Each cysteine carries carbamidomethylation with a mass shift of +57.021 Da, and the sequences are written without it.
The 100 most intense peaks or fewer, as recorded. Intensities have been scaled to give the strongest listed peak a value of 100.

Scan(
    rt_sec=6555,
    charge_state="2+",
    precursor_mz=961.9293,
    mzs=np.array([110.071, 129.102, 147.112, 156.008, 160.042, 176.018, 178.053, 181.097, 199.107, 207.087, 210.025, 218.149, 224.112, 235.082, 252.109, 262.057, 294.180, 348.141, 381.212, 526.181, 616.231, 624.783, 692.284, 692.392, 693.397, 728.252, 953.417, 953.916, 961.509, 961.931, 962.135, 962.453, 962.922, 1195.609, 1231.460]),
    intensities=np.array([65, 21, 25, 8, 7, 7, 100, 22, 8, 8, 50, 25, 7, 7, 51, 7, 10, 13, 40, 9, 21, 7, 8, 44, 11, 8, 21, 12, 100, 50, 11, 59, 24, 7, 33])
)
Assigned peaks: 147.112 y1 +K | 218.149 y2 +A | 381.212 y3 +Y | 692.392 y6 +PTI | 1195.609 y10 | 252.109 b2 +HN | 526.181 b4 +NC | 728.252 b6 +MA | 1231.460 b10 | 616.231 b10²⁺ | 129.102 y1-H2O | 235.082 b2-NH3 | 348.141 b3-H2O | 224.112 a2 | 953.417 precursor-NH3²⁺ | 961.931 precursor²⁺ | 181.097 TP-H2O internal | 199.107 TP internal | 110.071 immonium H | 693.397 y6 iso1 | 953.916 precursor-NH3²⁺ iso1
Peptide candidates:
- HNNCMAECLTPTIYAK 90%
Calculated monoisotopic mass: 1921.8485 Da; Explained intensity: 55%; Bond coverage: 7 of 15; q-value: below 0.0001; From protein: Creatine kinase S-type, mitochondrial (Ckmt2, Q6P8J7); Protein positions: 60-75; Species: Mus musculus; Observed mass: 1921.844 Da; Order taken from the database: H1-N2, N3-C4, M5-A6, E7-T10, P11-I13

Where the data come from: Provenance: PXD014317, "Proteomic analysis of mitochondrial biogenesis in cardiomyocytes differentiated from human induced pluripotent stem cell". The study's record names Homo sapiens and Mus musculus. Sample conditions: material: heart; time: adult (90 days); extract: mitochondria-enriched protein extract. Proteolysis was carried out with trypsin. Spectra were acquired on Q Exactive.